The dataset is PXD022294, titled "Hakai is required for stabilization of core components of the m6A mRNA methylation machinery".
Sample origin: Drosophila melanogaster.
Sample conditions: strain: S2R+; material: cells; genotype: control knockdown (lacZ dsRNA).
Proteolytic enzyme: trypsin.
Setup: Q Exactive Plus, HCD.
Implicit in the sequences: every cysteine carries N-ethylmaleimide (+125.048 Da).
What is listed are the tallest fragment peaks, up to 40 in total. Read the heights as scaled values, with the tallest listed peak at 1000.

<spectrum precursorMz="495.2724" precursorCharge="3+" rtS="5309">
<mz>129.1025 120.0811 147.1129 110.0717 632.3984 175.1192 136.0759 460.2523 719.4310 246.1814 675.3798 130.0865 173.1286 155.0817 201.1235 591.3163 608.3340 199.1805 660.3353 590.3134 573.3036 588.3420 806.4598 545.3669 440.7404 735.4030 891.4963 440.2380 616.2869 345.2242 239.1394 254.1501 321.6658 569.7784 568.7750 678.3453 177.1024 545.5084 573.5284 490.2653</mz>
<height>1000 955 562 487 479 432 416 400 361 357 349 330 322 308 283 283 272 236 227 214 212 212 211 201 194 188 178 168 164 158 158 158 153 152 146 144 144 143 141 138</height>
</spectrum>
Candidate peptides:
1. KFVDTSSSSSLVVK (confidence 99%)
Cleavages seen: 9 of 13; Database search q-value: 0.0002; Precursor neutral mass: 1482.795 Da; Residues the ladder does not order: K1-D4, S10-L11
Ions assigned: 147.1129 is y1 | 246.1814 is y2 | 173.1286 is y3^2+ | 545.3669 is y5 | 632.3984 is y6 | 719.4310 is y7 | 806.4598 is y8 | 490.2653 is b4 | 591.3163 is b5 | 678.3453 is b6 | 129.1025 is y1-H2O | 130.0865 is y1-NH3 | 573.3036 is b5-H2O | 660.3353 is b6-H2O | 201.1235 is internal-SL | 120.0811 is immonium F